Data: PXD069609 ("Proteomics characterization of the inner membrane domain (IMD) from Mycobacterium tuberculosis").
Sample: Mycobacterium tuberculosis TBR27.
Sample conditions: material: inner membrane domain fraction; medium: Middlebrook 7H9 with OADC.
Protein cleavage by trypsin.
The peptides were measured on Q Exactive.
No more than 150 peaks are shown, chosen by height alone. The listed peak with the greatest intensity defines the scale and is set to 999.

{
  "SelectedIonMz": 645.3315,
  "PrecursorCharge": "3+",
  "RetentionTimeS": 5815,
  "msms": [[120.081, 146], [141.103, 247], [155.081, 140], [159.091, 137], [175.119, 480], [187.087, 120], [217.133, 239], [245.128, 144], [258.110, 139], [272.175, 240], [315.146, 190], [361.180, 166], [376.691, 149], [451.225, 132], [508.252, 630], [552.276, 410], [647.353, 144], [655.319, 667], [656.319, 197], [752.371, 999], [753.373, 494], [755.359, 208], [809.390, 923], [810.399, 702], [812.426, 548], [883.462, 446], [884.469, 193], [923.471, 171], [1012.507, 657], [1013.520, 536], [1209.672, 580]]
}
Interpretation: DVVHTLFAEIGPFFADR
Match confidence: near certain, 99%
Monoisotopic mass: 1932.9734 Da
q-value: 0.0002
Precursor neutral mass: 1932.973 Da
Residues the ladder does not order: D1-H4, L6-F7, A15-D16
Ion assignments:
- immonium F, 120.081
- int(GP), 155.081
- y1, 175.119
- int(PF-CO), 217.133
- int(PF), 245.128
- y3, 361.180
- y6++, 376.691
- b4, 451.225
- y4, 508.252
- b5, 552.276
- b6-H2O, 647.353
- y5, 655.319
- y5 iso1, 656.319
- y6, 752.371
- y6 iso1, 753.373
- y7, 809.390
- y7 iso1, 810.399
- b7, 812.426
- b8, 883.462
- b8 iso1, 884.469
- b9, 1012.507
- b9 iso1, 1013.520